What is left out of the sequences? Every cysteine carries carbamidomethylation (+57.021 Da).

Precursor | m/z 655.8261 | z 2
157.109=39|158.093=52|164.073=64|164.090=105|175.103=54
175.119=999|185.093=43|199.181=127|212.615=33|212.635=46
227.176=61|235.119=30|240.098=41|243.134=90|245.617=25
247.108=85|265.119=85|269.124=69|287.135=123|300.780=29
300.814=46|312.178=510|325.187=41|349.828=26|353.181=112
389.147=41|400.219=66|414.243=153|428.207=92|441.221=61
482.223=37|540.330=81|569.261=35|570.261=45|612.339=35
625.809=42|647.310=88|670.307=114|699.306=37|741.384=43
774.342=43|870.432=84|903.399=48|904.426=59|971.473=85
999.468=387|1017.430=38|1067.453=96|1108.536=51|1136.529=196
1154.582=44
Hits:
  ILNDREEEHR: almost certain, 99%
Mods: none
Elemental formula: C53H87N19O20
Matched intensity: 61%
Cleavages seen: 7 of 9
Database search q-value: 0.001
Residues whose order the peaks leave open: N3-D4
Interpreted peaks: y1-H2O 157.109; y1-NH3 158.093; y1 175.119; a2 199.181; b2 227.176; y2 312.178; y6 2+ 428.207; y3 441.221; y4 570.261; b5 612.339; p-NH3 2+ 647.310; y5 699.306; b6 741.384; b7 870.432; a8 971.473; b8 999.468; y8-NH3 1067.453; a9 1108.536; b9 1136.529

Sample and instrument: Organism of origin: Rattus norvegicus. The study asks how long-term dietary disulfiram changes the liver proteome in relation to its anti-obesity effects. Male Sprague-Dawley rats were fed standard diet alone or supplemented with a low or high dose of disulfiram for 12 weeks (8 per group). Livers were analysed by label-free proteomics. Sample conditions: strain: Sprague-Dawley; material: liver; treatment: none (standard diet alone); dose: 0 mg/kg body weight; medium: standard diet; time: 12 weeks. The protease used was trypsin. The mass spectrometer used was Q Exactive, with HCD as the fragmentation method.